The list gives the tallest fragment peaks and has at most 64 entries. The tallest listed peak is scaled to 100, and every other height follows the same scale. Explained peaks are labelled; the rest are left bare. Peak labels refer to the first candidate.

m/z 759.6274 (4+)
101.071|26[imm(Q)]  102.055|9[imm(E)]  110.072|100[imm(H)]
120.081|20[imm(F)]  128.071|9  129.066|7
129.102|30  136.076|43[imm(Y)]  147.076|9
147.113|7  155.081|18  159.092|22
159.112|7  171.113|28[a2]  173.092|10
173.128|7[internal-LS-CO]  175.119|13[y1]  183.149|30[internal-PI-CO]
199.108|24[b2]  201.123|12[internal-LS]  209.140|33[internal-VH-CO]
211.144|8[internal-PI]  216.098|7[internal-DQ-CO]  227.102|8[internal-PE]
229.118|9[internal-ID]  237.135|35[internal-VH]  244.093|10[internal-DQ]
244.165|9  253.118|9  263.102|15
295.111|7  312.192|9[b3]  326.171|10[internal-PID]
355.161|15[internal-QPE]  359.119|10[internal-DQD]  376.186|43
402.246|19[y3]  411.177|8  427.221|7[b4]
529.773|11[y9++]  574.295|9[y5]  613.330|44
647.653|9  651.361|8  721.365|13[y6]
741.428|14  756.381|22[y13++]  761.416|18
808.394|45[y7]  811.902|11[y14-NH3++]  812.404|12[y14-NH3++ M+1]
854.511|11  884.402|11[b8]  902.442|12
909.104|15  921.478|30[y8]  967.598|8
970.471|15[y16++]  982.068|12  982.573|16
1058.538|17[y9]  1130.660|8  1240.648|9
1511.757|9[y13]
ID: TPIDQDVDIVHYQPEQVHLSFGDNLR
Match confidence: 99%
Other possibilities: -
Elemental formula: C134H203N37O44
Theoretical neutral mass: 3034.4785 Da
Mass error: +0.7 ppm
Protein's organism: Drosophila melanogaster
Neutral mass: 3034.480 Da
Order not shown by the fragments: T1-P2, Q5-D8, I9-V10, H11-Q13, P14-V17, G22-D23, N24-L25

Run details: The sample was taken from Drosophila melanogaster. Peptides were produced with trypsin as the protease. Spectra were recorded on Q Exactive using HCD fragmentation.